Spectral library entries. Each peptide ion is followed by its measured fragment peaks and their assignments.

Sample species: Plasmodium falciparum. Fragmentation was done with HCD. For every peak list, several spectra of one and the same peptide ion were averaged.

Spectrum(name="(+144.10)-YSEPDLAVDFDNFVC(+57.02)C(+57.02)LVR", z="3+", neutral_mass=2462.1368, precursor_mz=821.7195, peak_list={110.071: 6, 136.076: (16, "imm Y"), 143.118: 6, 159.092: 14, 173.117: 11, 175.119: (33, "y1"), 182.081: 7, 183.113: 8, 184.074: 8, 215.103: (6, "int VD"), 215.140: 8, 229.119: (17, "int DL"), 235.108: (16, "int DF-CO"), 243.109: 7, 243.134: 10, 263.103: (13, "int DF"), 272.124: 10, 274.188: (15, "y2"), 286.140: (6, "int AVD"), 291.216: 14, 292.228: 10, 308.174: (8, "b1"), 313.122: 16, 341.146: 13, 377.146: (7, "int FDN"), 378.130: (6, "int DFD"), 387.272: (8, "y3"), 425.210: 12, 434.155: (7, "int C(+57.02)C(+57.02)L"), 460.729: 11, 524.249: (56, "b3"), 534.307: 7, 547.303: (14, "y4"), 575.282: 16, 584.268: 7, 584.771: 11, 648.348: 21, 707.334: (55, "y5"), 734.325: 9, 736.329: (100, "b5"), 739.346: 20, 747.418: 50, 806.403: (54, "y6"), 829.380: 7, 849.415: (47, "b6"), 860.502: 34, 877.532: 9, 920.452: (57, "b7"), 925.425: 8, 926.430: 9, 953.472: (20, "y7"), 1016.594: 7, 1019.521: (14, "b8"), 1067.517: (24, "y8"), 1131.617: 8, 1134.545: (16, "b9"), 1165.514: (6, "y9-NH3"), 1167.529: 8, 1168.532: 15, 1182.538: (18, "y9"), 1200.641: 17, 1218.655: 6, 1329.610: (10, "y10"), 1444.634: (12, "y11")})
ID confidence: confident

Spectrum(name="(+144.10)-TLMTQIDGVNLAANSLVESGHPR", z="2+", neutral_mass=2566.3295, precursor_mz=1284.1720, peak_list={110.072: (15, "imm H"), 145.108: (20, "tag ion"), 175.120: (17, "y1"), 212.139: 3, 218.162: (16, "a1"), 230.114: (5, "int TQ"), 246.157: (45, "b1"), 255.146: (7, "y2-NH3"), 272.172: (49, "y2"), 291.216: 19, 315.216: 3, 331.247: (8, "a2"), 359.242: (72, "b2"), 409.231: (7, "y3"), 414.286: 6, 462.288: (35, "a3"), 466.255: (11, "y4"), 490.283: (73, "b3"), 547.305: 14, 553.286: (47, "y5"), 563.337: (6, "a4"), 574.323: 14, 590.346: 7, 591.331: (35, "b4"), 608.359: 23, 675.364: 11, 682.326: (26, "y6"), 691.394: (15, "a5"), 701.380: (43, "b5-H2O"), 719.390: (100, "b5"), 781.396: (19, "y7"), 804.477: (6, "a6"), 832.475: (40, "b6"), 894.481: (8, "y8"), 947.502: (49, "b7"), 981.511: (20, "y9"), 1004.522: (28, "b8"), 1075.595: (11, "a9"), 1078.535: (4, "y10-NH3"), 1095.557: (24, "y10"), 1103.591: (19, "b9"), 1166.594: (32, "y11"), 1217.634: (8, "b10"), 1237.627: (31, "y12"), 1266.666: 4, 1267.147: 4, 1275.668: (14, "precursor-NH3 2+"), 1350.711: (16, "y13"), 1464.760: (39, "y14"), 1620.848: (27, "y16"), 1735.874: (12, "y17")})
ID confidence: confident

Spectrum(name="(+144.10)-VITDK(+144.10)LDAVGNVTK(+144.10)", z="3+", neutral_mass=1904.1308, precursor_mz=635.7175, peak_list={110.071: 4, 136.076: 11, 145.109: (33, "tag ion"), 186.091: 5, 197.128: (5, "int IT-H2O"), 215.139: (5, "int IT"), 228.183: 5, 233.165: 12, 246.193: 6, 261.160: 4, 277.117: 5, 291.215: (64, "y1"), 348.236: 43, 374.252: (4, "y2-H2O"), 388.267: 4, 392.263: (48, "y2"), 404.299: 16, 423.270: (11, "b5 2+"), 438.283: 65, 440.296: (5, "b3-H2O"), 458.282: 7, 459.268: 23, 465.815: 5, 476.295: 15, 479.812: (8, "b6 2+"), 488.325: 5, 491.331: (13, "y3"), 501.315: (11, "int DK(+144.10)L"), 536.324: 6, 536.824: 9, 537.326: (100, "b7 2+"), 571.844: 5, 572.348: (8, "int K(+144.10)LDA"), 572.844: (44, "b8 2+"), 573.340: (45, "b4"), 602.360: (5, "int ITDK(+144.10)"), 605.375: (12, "y4"), 608.382: 7, 622.379: (15, "b9 2+"), 629.715: (8, "precursor-H2O 3+"), 630.045: (11, "precursor-NH3 3+"), 637.358: 4, 639.358: 51, 645.372: (4, "y5-NH3"), 650.889: (9, "b10 2+"), 662.396: (54, "y5"), 666.908: (31, "y10 2+"), 707.911: (8, "b11 2+"), 708.409: (9, "b11 2+ isotope"), 717.388: 7, 724.420: (5, "y11 2+"), 750.391: 7, 761.463: (10, "y6"), 768.401: 24, 774.946: (11, "y12 2+"), 830.475: 9, 831.487: (21, "y13 2+"), 832.498: (32, "y7"), 881.019: 18, 881.493: 15, 919.536: 8, 929.539: 8, 947.530: (6, "y8"), 1010.527: 8})
ID confidence: confident

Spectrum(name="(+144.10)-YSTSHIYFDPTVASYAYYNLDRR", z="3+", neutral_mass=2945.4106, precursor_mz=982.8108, peak_list={110.071: (12, "imm H"), 136.076: (24, "imm Y"), 145.109: (11, "tag ion"), 175.119: (22, "y1"), 178.134: 4, 179.092: 3, 181.097: 9, 207.112: 5, 223.108: 3, 225.098: (5, "int SH"), 254.162: 3, 271.188: 11, 278.113: (3, "int YN"), 291.215: 21, 296.182: 5, 308.173: (6, "b1"), 313.210: (21, "y2-H2O"), 314.193: (4, "y2-NH3"), 331.220: (15, "y2"), 360.675: (4, "b5 2+"), 388.268: 33, 396.202: 5, 404.299: 5, 417.217: (5, "b6 2+"), 452.226: 3, 460.230: 5, 478.242: (11, "b3-H2O"), 496.252: (5, "b3"), 498.749: (4, "b7 2+"), 521.247: 10, 526.258: 4, 539.257: (6, "int IYFD"), 547.263: 20, 555.297: (8, "a4"), 565.274: (26, "b4-H2O"), 576.242: 3, 583.286: (19, "b4"), 629.796: (20, "b9 2+"), 656.347: (4, "y5-NH3"), 660.820: (4, "y10 2+"), 661.327: (4, "y10 2+ isotope"), 674.336: 6, 676.309: 8, 689.325: 5, 690.336: 4, 692.348: (27, "a5"), 696.387: 5, 702.333: (27, "b5-H2O"), 719.841: (4, "b11-H2O 2+"), 720.343: (33, "b5"), 805.435: (5, "a6"), 819.413: (4, "y6-NH3"), 822.911: 3, 833.428: (18, "b6"), 835.918: (7, "y14-H2O 2+"), 836.416: (9, "y14-H2O 2+ isotope"), 844.922: (100, "y14 2+"), 902.435: (3, "y15 2+"), 939.549: 5, 940.549: 6, 951.418: 3, 975.969: (4, "y16 2+"), 996.490: (4, "b7"), 1057.501: (5, "y17 2+")})
ID confidence: confident

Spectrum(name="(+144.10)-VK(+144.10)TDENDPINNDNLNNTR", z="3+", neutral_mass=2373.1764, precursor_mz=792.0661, peak_list={175.119: (6, "y1"), 183.149: (8, "int PI-CO"), 186.124: 1, 211.144: (3, "int PI"), 276.167: (3, "y2"), 325.187: (3, "int PIN"), 366.728: (19, "b4 2+"), 390.209: (3, "y3"), 431.248: (3, "b5 2+"), 488.270: (7, "b6 2+"), 504.253: (8, "y4"), 516.375: (3, "b2"), 536.778: (9, "b7-H2O 2+"), 537.276: (10, "b7-NH3 2+"), 544.784: 5, 545.285: 8, 545.784: (100, "b7 2+"), 594.311: (21, "b8 2+"), 617.338: (5, "y5"), 634.807: 2, 642.348: 1, 731.380: (14, "y6"), 732.456: (5, "b4"), 846.408: (9, "y7"), 861.491: (3, "b5"), 943.428: (3, "y8-NH3"), 960.448: (12, "y8"), 975.539: (5, "b6"), 1057.462: (7, "y9-NH3"), 1074.491: (32, "y9"), 1085.463: 4, 1088.562: 2, 1090.563: (25, "b7"), 1187.579: (4, "precursor 2+"), 1198.546: 3, 1267.600: (4, "y11-NH3"), 1284.627: (13, "y11")})
ID confidence: confident